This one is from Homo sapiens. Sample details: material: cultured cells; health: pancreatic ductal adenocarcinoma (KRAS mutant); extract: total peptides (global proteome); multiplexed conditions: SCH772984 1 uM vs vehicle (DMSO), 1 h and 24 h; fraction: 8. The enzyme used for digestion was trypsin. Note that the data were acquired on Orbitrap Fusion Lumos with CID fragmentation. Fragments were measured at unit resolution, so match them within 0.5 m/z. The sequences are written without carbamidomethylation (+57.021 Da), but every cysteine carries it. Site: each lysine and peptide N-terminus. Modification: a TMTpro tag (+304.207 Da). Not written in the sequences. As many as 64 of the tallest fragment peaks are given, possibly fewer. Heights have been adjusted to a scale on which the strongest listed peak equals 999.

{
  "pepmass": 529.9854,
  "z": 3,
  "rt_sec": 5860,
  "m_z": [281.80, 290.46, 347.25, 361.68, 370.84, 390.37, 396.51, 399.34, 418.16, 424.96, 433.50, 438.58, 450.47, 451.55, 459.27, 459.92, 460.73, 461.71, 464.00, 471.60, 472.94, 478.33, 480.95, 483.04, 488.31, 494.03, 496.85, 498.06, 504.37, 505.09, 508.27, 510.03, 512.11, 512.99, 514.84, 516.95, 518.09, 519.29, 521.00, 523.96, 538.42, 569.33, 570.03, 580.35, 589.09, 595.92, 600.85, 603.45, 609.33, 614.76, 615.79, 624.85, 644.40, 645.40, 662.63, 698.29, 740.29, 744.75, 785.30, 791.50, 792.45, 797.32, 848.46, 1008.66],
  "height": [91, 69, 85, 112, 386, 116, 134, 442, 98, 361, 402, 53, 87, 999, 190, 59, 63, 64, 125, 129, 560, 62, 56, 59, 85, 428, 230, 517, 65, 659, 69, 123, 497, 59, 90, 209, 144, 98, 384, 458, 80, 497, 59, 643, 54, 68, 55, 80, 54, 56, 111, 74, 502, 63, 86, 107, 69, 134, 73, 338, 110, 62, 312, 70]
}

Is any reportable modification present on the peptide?
The answer is no.

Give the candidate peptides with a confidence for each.
ILLFGCEK - near certain

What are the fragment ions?
  370.84 y3++
  390.37 a1 or y4-H2O++
  396.51 b4++
  399.34 y4++
  418.16 b1
  424.96 b5++
  472.94 y5++
  505.09 b6++
  523.96 precursor-H2O+++
  569.33 b7++
  580.35 y2
  644.40 b3
  645.40 b3 isotope
  740.29 y3
  791.50 b4
  792.45 b4 isotope
  797.32 y4
  848.46 b5
  1008.66 b6